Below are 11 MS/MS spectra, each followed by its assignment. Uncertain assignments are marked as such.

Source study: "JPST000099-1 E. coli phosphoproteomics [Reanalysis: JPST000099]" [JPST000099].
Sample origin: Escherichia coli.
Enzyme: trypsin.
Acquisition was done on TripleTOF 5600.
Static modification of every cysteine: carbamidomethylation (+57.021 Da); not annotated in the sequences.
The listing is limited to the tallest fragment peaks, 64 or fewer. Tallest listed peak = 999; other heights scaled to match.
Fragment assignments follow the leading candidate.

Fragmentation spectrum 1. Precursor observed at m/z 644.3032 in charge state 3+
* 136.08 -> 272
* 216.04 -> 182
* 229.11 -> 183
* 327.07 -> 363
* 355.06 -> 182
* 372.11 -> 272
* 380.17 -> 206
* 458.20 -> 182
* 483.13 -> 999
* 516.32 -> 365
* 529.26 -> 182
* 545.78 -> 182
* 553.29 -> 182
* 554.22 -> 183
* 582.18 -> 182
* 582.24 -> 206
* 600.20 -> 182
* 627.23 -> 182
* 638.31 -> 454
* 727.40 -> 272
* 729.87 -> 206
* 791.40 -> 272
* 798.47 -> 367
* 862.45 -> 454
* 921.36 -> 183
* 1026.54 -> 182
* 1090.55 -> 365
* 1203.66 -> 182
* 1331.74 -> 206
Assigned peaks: 136.08 is Y immonium; 355.06 is b2-H2O; 483.13 is b3-H2O; 516.32 is y5; 545.78 is y10^2; 600.20 is b4; 638.31 is precursor-H2O^3; 791.40 is y7; 862.45 is y8; 1090.55 is y10; 1203.66 is y11
Sequence: EY[Phospho]QVQLDIAM[Oxidation]QSGKPK
Posterior probability: 90%
Precursor neutral mass: 1929.888 Da

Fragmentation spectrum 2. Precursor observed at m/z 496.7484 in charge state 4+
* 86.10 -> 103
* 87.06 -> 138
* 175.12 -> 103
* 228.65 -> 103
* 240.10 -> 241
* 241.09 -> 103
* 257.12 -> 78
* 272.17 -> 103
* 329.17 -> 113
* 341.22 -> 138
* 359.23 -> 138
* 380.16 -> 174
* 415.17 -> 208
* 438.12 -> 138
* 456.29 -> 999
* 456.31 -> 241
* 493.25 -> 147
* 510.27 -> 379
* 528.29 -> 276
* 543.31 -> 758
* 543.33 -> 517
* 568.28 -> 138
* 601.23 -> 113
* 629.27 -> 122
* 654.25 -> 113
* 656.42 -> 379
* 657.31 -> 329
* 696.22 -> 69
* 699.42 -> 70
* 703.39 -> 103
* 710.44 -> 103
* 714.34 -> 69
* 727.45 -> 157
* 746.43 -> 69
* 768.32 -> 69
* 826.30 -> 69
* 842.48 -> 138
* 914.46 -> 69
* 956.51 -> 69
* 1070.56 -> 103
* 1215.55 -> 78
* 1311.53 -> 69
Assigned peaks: 86.10 is L/I immonium; 175.12 is y1; 228.65 is y4^2; 240.10 is b2-NH3; 257.12 is b2; 272.17 is y5^2; 456.29 is y4; 510.27 is b5-H2O; 528.29 is b5; 543.33 is y5; 656.42 is y6; 657.31 is b6; 727.45 is y7; 842.48 is y8; 956.51 is y9; 1070.56 is y10; 1311.53 is b12-NH3
Sequence: QQASLEEQNNDALSPAIR
Posterior probability: 99%
Precursor neutral mass: 1982.964 Da

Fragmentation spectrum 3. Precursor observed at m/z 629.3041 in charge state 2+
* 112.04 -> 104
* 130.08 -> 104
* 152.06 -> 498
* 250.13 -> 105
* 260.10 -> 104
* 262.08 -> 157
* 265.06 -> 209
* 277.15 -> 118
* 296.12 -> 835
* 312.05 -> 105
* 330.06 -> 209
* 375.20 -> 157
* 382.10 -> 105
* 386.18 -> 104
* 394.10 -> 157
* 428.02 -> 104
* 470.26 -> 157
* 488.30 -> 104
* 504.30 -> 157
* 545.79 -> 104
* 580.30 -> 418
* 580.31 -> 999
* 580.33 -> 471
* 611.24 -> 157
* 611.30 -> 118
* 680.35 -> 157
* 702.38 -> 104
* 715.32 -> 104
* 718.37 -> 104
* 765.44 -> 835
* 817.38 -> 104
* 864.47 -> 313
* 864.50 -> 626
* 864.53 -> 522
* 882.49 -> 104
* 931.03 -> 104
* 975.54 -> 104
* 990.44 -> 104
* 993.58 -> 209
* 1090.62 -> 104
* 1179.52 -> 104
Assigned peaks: 265.06 is b2; 296.12 is b3-H3PO4; 375.20 is FNL internal; 394.10 is b3; 545.79 is y9^2; 580.31 is precursor-H3PO4^2; 765.44 is y6; 864.50 is y7; 975.54 is y8-H2O
Sequence: S[Phospho]PEVFNLIMK
Posterior probability: 90%
Precursor neutral mass: 1256.594 Da

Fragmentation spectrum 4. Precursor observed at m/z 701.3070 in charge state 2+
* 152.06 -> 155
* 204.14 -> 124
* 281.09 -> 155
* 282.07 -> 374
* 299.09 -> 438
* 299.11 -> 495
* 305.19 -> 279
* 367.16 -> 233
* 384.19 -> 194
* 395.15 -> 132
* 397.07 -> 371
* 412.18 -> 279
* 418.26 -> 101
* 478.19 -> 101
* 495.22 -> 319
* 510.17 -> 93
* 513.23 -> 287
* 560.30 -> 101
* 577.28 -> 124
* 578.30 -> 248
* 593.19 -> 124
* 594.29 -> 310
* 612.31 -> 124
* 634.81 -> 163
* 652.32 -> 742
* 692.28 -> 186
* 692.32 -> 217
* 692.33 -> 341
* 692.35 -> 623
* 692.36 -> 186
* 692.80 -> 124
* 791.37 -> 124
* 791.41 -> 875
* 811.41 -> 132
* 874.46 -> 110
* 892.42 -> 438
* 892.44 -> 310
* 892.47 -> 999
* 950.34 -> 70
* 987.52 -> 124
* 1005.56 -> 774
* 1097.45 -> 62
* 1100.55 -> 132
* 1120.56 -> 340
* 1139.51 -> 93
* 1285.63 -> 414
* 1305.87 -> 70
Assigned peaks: 204.14 is y2; 299.09 is b3-H3PO4; 305.19 is y3; 397.07 is b3; 412.18 is b4-H3PO4; 418.26 is y4; 510.17 is b4; 513.23 is b5-H3PO4; 560.30 is y5-H2O; 578.30 is y5; 593.19 is b5-H2O; 612.31 is b6-H3PO4; 652.32 is precursor-H3PO4^2; 692.28 is b6-H2O; 692.32 is precursor-H2O^2; 692.33 is y6; 692.80 is precursor-NH3^2; 791.41 is y7; 874.46 is y8-H2O; 892.47 is y8; 987.52 is y9-H2O; 1005.56 is y9; 1097.45 is b9; 1120.56 is y10
Sequence: S[Phospho]NDLTVNCLTGK
Posterior probability: 99%
Precursor neutral mass: 1400.599 Da

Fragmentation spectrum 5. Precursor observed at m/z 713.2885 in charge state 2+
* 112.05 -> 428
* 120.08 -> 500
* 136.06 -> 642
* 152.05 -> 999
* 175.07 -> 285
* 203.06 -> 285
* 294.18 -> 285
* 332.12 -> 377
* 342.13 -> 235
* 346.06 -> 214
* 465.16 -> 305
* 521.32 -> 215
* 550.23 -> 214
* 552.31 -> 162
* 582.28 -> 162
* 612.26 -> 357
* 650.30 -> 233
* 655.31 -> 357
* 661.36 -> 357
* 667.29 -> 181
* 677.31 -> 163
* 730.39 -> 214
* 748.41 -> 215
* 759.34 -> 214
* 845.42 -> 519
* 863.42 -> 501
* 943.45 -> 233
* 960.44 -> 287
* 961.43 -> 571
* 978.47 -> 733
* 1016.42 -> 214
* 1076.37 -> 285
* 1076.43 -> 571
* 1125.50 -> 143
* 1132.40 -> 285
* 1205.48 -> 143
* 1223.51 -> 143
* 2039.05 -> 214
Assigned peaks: 175.07 is a2; 203.06 is b2; 294.18 is y2; 332.12 is b3-H2O; 465.16 is b4; 612.26 is y10^2; 661.36 is y6-H3PO4; 748.41 is y7-H3PO4; 759.34 is y6; 863.42 is y8-H3PO4; 1076.43 is y9; 1125.50 is y10-H3PO4; 1132.40 is b10; 1205.48 is y10-H2O; 1223.51 is y10
Sequence: DSFDDSS[Phospho]ANLFK
Posterior probability: 95%
Precursor neutral mass: 1424.562 Da

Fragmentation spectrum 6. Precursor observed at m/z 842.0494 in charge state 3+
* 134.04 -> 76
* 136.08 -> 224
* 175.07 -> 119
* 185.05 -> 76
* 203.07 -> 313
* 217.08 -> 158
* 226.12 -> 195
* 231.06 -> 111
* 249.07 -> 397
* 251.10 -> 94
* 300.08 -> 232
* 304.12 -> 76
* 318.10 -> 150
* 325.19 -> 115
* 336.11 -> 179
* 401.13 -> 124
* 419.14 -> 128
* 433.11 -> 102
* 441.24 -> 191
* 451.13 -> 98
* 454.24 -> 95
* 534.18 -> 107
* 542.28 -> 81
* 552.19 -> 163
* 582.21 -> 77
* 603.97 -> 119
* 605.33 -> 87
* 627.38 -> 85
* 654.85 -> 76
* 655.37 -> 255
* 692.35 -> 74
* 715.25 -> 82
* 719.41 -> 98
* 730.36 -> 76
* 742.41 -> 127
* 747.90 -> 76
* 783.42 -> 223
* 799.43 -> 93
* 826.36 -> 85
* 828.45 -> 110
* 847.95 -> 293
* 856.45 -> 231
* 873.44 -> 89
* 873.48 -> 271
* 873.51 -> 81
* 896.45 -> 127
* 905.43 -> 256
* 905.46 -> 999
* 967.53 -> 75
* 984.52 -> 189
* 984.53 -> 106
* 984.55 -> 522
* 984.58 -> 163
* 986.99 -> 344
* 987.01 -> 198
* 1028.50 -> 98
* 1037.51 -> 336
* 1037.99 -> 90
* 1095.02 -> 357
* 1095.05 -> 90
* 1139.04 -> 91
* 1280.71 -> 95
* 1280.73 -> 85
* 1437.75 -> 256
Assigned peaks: 134.04 is y1; 136.08 is Y immonium; 217.08 is TD internal; 231.06 is y2-H2O; 249.07 is y2; 304.12 is TDS internal; 318.10 is y3-H2O; 325.19 is PQV internal; 336.11 is y3; 419.14 is TDSD internal; 433.11 is y4-H2O; 441.24 is b3; 451.13 is y4; 454.24 is PQVE internal; 534.18 is y5-H2O; 542.28 is b4; 552.19 is y5; 605.33 is b11^2; 654.85 is b12^2; 655.37 is b5; 715.25 is y6; 742.41 is b6; 747.90 is b14^2; 783.42 is b15^2; 799.43 is b7; 826.36 is y15-NH3^2; 828.45 is a8; 847.95 is b16^2; 856.45 is b8; 896.45 is b17-H2O^2; 905.46 is b17^2; 967.53 is b9-NH3; 984.53 is b9; 986.99 is b18^2; 1028.50 is b19-H2O^2; 1037.51 is b19^2; 1095.02 is b20^2; 1437.75 is b13
Sequence: RFHTLSGGKPQVEGAEDYTDSDD
Posterior probability: 99%
Precursor neutral mass: 2523.126 Da

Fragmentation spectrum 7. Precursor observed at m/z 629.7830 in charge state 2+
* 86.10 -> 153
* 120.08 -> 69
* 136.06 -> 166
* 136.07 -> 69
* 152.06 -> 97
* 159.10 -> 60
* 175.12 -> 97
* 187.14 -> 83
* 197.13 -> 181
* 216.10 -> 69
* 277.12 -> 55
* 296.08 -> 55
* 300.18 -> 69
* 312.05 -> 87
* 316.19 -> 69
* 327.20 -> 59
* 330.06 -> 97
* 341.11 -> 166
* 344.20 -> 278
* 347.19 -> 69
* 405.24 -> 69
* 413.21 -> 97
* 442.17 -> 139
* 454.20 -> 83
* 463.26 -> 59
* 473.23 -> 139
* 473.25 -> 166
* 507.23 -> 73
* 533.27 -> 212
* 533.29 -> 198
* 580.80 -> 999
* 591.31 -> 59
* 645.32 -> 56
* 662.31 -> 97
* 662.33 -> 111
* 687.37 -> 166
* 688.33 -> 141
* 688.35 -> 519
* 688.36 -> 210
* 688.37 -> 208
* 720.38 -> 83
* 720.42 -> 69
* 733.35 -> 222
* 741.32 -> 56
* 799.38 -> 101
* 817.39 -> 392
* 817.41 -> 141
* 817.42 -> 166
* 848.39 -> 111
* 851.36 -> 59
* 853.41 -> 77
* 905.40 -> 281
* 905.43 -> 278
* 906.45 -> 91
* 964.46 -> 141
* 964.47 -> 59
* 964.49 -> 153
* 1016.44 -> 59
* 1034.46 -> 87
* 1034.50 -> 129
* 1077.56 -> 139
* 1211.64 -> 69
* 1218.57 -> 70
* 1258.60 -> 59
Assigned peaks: 86.10 is L/I immonium; 120.08 is F immonium; 175.12 is y1; 197.13 is b2-H3PO4; 344.20 is b3-H3PO4; 442.17 is b3; 473.25 is b4-H3PO4; 580.80 is precursor-H3PO4^2; 688.35 is y6; 799.38 is y7-H2O; 817.39 is y7; 964.46 is y8; 1077.56 is y9
Sequence: T[Phospho]LFEPGEMVR
Posterior probability: 99%
Precursor neutral mass: 1257.551 Da

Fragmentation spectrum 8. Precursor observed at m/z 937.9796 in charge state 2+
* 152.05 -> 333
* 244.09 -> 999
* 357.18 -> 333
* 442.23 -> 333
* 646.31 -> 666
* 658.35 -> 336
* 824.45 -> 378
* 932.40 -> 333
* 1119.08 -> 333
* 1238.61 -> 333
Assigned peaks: 244.09 is b2; 357.18 is b3
Sequence: QDILLLDGAM[Oxidation]ATELEAR
Posterior probability: 60%
Precursor neutral mass: 1873.945 Da

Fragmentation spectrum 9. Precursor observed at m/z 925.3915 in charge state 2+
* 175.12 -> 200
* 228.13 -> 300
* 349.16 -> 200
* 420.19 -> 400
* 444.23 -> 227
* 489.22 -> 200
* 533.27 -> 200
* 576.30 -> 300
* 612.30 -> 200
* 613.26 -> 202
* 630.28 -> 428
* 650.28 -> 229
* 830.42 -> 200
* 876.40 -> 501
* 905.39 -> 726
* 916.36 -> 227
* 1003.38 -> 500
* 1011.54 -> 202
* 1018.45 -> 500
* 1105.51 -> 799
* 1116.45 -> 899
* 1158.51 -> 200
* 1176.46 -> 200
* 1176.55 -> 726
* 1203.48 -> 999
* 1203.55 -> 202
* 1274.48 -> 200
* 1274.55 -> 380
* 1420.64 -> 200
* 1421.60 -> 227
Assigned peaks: 175.12 is y1; 630.28 is b6-NH3; 650.28 is y5; 830.42 is b8-NH3; 876.40 is precursor-H3PO4^2; 905.39 is y8-H3PO4; 1003.38 is y8; 1018.45 is y9-H3PO4; 1105.51 is y10-H3PO4; 1116.45 is y9; 1176.55 is y11-H3PO4; 1203.48 is y10; 1421.60 is y12
Sequence: NLSNFASLGS[Phospho]ECTVDR
Posterior probability: 60%
Alternative assignments: NLSNFASLGSECT[Phospho]VDR, probability 30%
Precursor neutral mass: 1848.768 Da

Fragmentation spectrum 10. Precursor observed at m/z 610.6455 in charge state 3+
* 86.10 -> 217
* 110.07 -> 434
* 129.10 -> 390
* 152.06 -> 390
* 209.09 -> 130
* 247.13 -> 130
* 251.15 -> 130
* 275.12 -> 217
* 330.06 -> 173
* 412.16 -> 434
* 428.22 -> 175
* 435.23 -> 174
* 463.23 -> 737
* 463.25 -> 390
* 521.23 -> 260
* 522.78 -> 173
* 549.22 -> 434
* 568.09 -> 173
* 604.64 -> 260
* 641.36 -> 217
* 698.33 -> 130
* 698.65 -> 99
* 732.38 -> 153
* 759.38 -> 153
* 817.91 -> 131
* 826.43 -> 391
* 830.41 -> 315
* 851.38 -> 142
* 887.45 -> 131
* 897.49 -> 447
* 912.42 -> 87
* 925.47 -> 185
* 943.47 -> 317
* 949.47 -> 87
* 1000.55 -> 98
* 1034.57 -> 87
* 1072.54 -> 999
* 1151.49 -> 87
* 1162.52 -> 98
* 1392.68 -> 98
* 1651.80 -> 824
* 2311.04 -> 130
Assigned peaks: 86.10 is L/I immonium; 110.07 is H immonium; 129.10 is y1-H2O; 412.16 is b3; 463.23 is b8-H2O^2; 521.23 is a4; 549.22 is b4; 604.64 is precursor-H2O^3; 641.36 is y11^2; 732.38 is y6-H2O; 887.45 is y7; 925.47 is b8-H2O; 943.47 is b8
Sequence: [Gln->pyro-Glu]-QYHHPLAIHLDHHTK
Posterior probability: 90%
Precursor neutral mass: 1828.915 Da

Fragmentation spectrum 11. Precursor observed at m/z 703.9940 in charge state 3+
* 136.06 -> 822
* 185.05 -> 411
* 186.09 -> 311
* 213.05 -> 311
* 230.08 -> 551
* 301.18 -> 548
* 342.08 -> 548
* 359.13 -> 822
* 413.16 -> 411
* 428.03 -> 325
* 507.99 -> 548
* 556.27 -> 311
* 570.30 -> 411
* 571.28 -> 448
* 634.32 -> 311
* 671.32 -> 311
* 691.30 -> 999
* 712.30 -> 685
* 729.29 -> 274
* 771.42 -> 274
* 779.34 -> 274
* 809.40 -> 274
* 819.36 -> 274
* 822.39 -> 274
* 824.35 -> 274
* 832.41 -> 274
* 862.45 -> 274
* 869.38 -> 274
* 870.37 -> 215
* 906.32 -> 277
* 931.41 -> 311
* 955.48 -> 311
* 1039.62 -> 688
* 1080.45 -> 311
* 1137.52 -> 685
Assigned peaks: 213.05 is b2-NH3; 230.08 is b2; 301.18 is y3; 359.13 is b3; 571.28 is b5; 691.30 is y7; 712.30 is b7-NH3; 819.36 is y8; 955.48 is b9-H2O; 1137.52 is y11
Sequence: DNEVLGTMIGNFQGEGM[Oxidation]PGK
Posterior probability: 90%
Precursor neutral mass: 2108.960 Da